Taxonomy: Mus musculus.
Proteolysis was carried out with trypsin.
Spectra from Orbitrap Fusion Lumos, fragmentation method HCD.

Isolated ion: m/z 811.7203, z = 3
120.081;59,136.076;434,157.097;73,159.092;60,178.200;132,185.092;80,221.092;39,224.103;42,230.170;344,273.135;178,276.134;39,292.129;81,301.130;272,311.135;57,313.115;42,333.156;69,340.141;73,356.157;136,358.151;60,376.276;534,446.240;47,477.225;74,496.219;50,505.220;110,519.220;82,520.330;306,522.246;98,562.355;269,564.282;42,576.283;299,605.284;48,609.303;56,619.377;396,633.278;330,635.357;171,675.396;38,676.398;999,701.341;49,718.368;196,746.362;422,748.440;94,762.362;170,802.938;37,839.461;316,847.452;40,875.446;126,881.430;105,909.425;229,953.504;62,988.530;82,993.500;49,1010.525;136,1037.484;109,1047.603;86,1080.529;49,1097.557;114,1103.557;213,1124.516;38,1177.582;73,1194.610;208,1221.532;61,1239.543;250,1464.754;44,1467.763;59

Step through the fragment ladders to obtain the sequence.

Neutral mass 2432.139 Da (precursor m/z 811.7203, 3+).

y series (read from the C-terminus; start 19.018, water plus a proton):
y1 376.276: +357.258 = K(+229.16)
y2 562.355: +186.079 = W
y3 619.377: +57.022 = G
y4 676.398: +57.021 = G
y5 839.461: +163.063 = Y
y6 953.504: +114.043 = N
y7 1010.525: +57.021 = G
y8 1097.557: +87.032 = S
y9 1194.610: +97.053 = P
Gap from the last y ion to MH+: 1238.54 = residues not identified by this step

Starting from a proton (1.007), the b series reads from the N-terminus:
b2 301.130: +300.123 = a gap, perhaps H + Y, or N + W
b3 358.151: +57.021 = G
b4 505.220: +147.069 = F
b5 633.278: +128.058 = Q
b6 746.362: +113.084 = L/I
b7 909.425: +163.063 = Y
b8 1037.484: +128.059 = Q
b9 1124.516: +87.032 = S
b10 1239.543: +115.027 = D

What the steps support is <gap 300.123>GFQLYQSDPSGNYGGWK[TMT6plex]; they leave the rest open. L = Leu or Ile.

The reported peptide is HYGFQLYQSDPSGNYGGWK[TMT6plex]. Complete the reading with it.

Gap 300.123 -> HY (300.122)
Its calculated mass is 2432.139 Da, and the precursor gives 2432.139.

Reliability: confident
Fragment ions:
m/z 676.398: y4
m/z 376.276: y1
m/z 136.076: Imm-Y
m/z 746.362: b6
m/z 619.377: y3
m/z 230.170: tag ion
m/z 633.278: b5
m/z 839.461: y5
m/z 301.130: b2
m/z 562.355: y2
m/z 1239.543: b10
m/z 909.425: b7
m/z 1194.610: y9
m/z 718.368: a6
m/z 273.135: a2
m/z 1010.525: y7
m/z 356.157: int PSGN
m/z 1097.557: y8
m/z 505.220: b4
m/z 1037.484: b8
m/z 881.430: a7
m/z 519.220: int PSGNY
m/z 292.129: int YQ
m/z 185.092: int PS
m/z 477.225: a4
m/z 157.097: int PS-CO
m/z 1177.582: y9-NH3
m/z 340.141: b3-H2O
m/z 333.156: int GFQ
m/z 953.504: y6
m/z 1221.532: b10-H2O
m/z 159.092: Imm-W
m/z 358.151: b3
m/z 120.081: Imm-F
m/z 496.219: int YGFQ
m/z 993.500: y7-NH3
m/z 1080.529: y8-NH3
m/z 605.284: a5
m/z 446.240: int GFQL
m/z 276.134: int FQ
m/z 221.092: int YG
m/z 1124.516: b9